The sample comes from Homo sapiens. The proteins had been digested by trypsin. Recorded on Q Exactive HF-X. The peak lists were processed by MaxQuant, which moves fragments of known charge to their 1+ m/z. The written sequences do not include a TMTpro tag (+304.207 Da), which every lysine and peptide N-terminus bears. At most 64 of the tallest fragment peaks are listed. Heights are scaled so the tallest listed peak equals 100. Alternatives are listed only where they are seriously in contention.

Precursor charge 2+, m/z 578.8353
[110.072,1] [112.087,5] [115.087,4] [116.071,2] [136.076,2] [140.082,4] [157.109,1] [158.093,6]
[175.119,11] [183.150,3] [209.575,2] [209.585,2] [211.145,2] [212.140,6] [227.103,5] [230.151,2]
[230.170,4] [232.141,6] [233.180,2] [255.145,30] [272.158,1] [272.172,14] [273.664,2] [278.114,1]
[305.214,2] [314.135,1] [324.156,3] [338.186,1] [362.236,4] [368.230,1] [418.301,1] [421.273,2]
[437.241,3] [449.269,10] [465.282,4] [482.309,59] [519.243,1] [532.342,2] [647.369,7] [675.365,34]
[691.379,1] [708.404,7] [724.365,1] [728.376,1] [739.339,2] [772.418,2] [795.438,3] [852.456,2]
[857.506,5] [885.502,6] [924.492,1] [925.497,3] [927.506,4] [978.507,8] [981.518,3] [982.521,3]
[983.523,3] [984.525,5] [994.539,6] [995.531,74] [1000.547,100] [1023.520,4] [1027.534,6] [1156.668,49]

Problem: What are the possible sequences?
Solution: GSPEPLPR
Probability: 0.99

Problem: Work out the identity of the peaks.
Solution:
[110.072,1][n/a] [112.087,5][imm. R-NH3] [115.087,4][n/a] [116.071,2][n/a] [136.076,2][n/a] [140.082,4][n/a] [157.109,1][y1-H2O] [158.093,6][y1-NH3]
[175.119,11][y1] [183.150,3][n/a] [209.575,2][n/a] [209.585,2][n/a] [211.145,2][n/a] [212.140,6][n/a] [227.103,5][n/a] [230.151,2][n/a]
[230.170,4][n/a] [232.141,6][n/a] [233.180,2][n/a] [255.145,30][y2-NH3] [272.158,1][n/a] [272.172,14][y2] [273.664,2][n/a] [278.114,1][n/a]
[305.214,2][intact tag] [314.135,1][internal SPE] [324.156,3][internal PEP] [338.186,1][n/a] [362.236,4][b1] [368.230,1][y3-NH3] [418.301,1][n/a] [421.273,2][a2]
[437.241,3][internal PEPL] [449.269,10][b2] [465.282,4][y4-NH3] [482.309,59][y4] [519.243,1][n/a] [532.342,2][n/a] [647.369,7][a4] [675.365,34][b4]
[691.379,1][y6-NH3] [708.404,7][y6] [724.365,1][n/a] [728.376,1][n/a] [739.339,2][n/a] [772.418,2][b5] [795.438,3][y7] [852.456,2][n/a]
[857.506,5][a6] [885.502,6][b6] [924.492,1][n/a] [925.497,3][n/a] [927.506,4][n/a] [978.507,8][n/a] [981.518,3][n/a] [982.521,3][n/a]
[983.523,3][n/a] [984.525,5][n/a] [994.539,6][n/a] [995.531,74][n/a] [1000.547,100][n/a] [1023.520,4][n/a] [1027.534,6][n/a] [1156.668,49][prec]

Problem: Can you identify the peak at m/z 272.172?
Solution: Peak m/z 272.172 -> y2: the last 2 residues (PR), charge 1+.

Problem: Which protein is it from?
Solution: PGC-1 and ERR-induced regulator in muscle protein 1 (PERM1, Q5SV97), residues 632 to 639.